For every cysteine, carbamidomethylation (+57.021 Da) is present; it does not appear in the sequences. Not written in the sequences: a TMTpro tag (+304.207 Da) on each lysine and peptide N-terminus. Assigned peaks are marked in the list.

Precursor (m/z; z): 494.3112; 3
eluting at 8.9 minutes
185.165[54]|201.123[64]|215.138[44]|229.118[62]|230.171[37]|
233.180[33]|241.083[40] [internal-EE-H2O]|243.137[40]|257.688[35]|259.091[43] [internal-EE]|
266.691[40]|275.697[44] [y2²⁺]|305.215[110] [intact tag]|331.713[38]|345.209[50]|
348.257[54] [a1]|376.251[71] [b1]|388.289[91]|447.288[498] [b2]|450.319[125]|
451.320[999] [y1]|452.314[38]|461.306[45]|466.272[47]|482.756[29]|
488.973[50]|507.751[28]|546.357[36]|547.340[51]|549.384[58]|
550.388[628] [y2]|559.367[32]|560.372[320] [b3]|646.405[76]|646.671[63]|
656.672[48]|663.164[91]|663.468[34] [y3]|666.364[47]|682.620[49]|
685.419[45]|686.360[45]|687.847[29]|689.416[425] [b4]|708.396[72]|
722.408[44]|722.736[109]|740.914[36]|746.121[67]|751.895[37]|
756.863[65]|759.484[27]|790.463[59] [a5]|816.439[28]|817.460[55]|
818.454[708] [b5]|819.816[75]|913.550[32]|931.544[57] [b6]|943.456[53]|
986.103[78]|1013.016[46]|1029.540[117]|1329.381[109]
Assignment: AALEELVK (99%)
Molecular formula: C55[13C]14H119N11[15N]4O19
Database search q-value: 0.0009
Source protein: Histidine--tRNA ligase, cytoplasmic (HARS1, P12081)
Residues: 5-12
Neutral mass: 1479.912 Da

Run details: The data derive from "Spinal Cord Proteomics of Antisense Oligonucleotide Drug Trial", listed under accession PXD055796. The specimen is from Homo sapiens. The protease used was trypsin. Spectra were acquired by HCD fragmentation; the instrument was Orbitrap Astral.